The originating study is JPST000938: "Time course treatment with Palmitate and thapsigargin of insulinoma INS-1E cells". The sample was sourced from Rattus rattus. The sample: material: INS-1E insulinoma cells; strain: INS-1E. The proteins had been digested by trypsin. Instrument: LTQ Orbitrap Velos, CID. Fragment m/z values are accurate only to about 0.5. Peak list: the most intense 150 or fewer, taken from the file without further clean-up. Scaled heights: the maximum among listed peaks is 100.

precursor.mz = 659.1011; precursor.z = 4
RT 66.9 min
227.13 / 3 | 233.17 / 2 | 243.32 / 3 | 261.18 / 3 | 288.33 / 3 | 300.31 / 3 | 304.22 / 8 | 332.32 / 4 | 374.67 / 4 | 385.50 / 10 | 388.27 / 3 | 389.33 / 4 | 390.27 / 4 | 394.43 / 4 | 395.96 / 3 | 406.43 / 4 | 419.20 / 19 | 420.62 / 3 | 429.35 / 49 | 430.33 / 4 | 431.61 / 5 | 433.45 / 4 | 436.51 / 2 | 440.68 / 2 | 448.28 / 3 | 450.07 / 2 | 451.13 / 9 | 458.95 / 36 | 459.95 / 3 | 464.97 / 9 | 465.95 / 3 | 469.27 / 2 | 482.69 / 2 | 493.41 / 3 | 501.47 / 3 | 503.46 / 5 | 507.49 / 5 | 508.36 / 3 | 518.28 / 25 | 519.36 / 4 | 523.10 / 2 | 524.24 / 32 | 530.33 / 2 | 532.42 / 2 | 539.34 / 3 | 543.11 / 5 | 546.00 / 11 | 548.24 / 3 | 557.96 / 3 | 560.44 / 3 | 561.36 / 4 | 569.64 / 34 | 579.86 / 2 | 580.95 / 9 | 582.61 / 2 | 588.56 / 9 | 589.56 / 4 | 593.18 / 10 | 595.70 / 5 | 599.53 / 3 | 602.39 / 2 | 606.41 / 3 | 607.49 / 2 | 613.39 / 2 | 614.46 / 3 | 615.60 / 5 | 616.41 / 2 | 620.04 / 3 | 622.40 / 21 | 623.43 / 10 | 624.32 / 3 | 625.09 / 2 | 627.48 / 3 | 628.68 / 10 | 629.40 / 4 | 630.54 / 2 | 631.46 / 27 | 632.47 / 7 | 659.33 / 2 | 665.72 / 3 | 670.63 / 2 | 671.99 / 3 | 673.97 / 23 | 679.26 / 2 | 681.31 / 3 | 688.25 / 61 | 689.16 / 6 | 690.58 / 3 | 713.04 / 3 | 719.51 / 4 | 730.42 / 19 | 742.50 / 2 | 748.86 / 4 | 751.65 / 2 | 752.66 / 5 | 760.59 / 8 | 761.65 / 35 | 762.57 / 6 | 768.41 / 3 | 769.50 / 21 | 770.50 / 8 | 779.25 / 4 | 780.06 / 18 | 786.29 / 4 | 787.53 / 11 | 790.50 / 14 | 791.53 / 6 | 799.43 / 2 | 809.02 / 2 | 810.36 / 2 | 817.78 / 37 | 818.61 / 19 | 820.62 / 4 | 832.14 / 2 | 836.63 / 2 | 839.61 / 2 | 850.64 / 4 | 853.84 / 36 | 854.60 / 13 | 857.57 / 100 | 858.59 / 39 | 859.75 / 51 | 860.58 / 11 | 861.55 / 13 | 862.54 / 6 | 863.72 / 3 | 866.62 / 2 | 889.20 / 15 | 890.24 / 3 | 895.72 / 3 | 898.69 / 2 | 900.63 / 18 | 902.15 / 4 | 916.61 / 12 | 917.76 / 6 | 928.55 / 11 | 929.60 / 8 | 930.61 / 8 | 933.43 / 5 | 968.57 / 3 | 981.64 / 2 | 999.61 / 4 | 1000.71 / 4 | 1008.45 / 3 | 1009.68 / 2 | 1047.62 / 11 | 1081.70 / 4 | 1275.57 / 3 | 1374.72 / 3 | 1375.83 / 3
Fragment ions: 288.33 y(2) +LR; 389.33 y(3) +T; 518.28 y(4) +E; 631.46 y(5) +L; 857.57 y(7) +PE; 429.35 y(7) 2+; 928.55 y(8) +A; 464.97 y(8) 2+; 999.61 y(9) +A; 859.75 y(15) 2+; 493.41 b(2) +[+304.2054]-TS; 622.40 b(3) +E; 769.50 b(4) +F; 385.50 b(4) 2+; 916.61 b(5) +M[+15.9949]; 458.95 b(5) 2+; 1374.72 b(9); 761.65 b(10) 2+ +F; 817.78 b(11) 2+ +I; 853.84 b(12) 2+ +A; 889.20 b(13) 2+ +A; 613.39 y(5)-H2O; 742.50 y(6)-H2O; 981.64 y(9)-H2O; 519.36 y(4) 13C; 623.43 b(3) 13C; 632.47 y(5) 13C; 770.50 b(4) 13C; 858.59 y(7) 13C; 917.76 b(5) 13C; 1375.83 b(9) 13C
Top hit: [+304.2054]-TSEFM[+15.9949]PYVVFIAAPELETLR
ID confidence: 0.99
Formula: C115[13C]7H189N26[15N]O35S
Theoretical neutral mass: 2632.3765 Da
Explained intensity: 46%
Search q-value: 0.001
Neutral mass: 2632.375 Da
Stretches of unproven order: T1-S2, P6-V9, P14-E15, L19-R20